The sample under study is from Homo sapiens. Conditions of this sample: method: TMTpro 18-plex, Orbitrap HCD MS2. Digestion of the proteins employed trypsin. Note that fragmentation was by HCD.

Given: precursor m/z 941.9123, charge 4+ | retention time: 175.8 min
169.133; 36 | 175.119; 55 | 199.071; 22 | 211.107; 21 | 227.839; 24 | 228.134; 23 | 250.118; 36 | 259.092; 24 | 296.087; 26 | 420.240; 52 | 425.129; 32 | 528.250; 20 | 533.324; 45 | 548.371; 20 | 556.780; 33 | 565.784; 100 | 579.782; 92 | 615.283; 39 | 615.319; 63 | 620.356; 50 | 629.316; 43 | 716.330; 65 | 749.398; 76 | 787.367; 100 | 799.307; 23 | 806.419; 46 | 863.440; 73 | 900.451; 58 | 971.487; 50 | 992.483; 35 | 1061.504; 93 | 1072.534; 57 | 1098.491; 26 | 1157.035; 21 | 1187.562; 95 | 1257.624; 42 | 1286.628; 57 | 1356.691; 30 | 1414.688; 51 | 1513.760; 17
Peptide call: (+304.21)-DISEGGES(+79.97)PVVQS(+79.97)DEEEVQVDTALATSHTDR
P(correct): 0.99
Molecular formula: C142[13C]7H241N39[15N]2O68P2
Theoretical neutral mass: 3763.6311 Da
Mass error: -2.9 ppm
Share of listed intensity explained: 67%
Cleavages seen: 19 of 30
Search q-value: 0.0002
Protein match: Dysbindin (DTNBP1, Q96EV8)
Stretches of unproven order: S8-E17, H28-D30
What each peak is: 787.37 is y7, 1187.56 is y11, 1061.50 is b8-H3PO4, 749.40 is b4, 863.44 is b6, 716.33 is y6, 900.45 is y8, 1072.53 is y10, 1286.63 is y12, 175.12 is y1, 420.24 is b1, 1414.69 is y13, 620.36 is b3, 971.49 is y9, 806.42 is b5, 533.32 is b2, 1257.62 is b10-H3PO4, 615.28 is y5, 992.48 is b7, 1356.69 is b11-H3PO4, 259.09 is EE internal, 228.13 is VQ internal, 528.25 is y4, 1513.76 is y14